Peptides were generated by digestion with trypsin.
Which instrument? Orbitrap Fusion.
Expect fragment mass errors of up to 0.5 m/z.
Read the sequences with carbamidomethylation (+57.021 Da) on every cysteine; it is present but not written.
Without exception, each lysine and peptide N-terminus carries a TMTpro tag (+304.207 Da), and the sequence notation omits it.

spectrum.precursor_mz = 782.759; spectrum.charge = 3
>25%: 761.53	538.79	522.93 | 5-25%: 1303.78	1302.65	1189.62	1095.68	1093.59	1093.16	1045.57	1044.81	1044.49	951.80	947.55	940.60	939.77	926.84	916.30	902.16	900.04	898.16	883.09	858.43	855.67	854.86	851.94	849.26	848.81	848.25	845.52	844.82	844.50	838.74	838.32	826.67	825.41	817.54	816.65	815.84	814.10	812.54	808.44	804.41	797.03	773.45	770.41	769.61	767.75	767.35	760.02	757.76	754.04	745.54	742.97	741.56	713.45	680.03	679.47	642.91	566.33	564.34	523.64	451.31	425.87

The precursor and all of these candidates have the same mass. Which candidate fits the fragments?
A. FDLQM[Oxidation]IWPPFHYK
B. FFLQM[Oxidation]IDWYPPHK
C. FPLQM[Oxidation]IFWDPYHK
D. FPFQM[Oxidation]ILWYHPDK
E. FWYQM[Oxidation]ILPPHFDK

Which one? E, FWYQM[Oxidation]ILPPHFDK. Per candidate, the matched b and y ions number 6 for A, 6 for B, 3 for C, 4 for D and 12 for E.

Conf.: 99%
Peak annotations: {"451.31": "y1 +K", "566.33": "y2 +D", "713.45": "y3 +F", "425.87": "y4++ +H", "947.55": "y5 +P", "1044.49": "y6 +P", "522.93": "y6++", "854.86": "y11++", "538.79": "b5++", "1189.62": "b6 +I", "1302.65": "b7 +L", "642.91": "b7-H2O++", "808.44": "b10-H2O++", "773.45": "a3 or y10++", "1303.78": "b7 isotope"}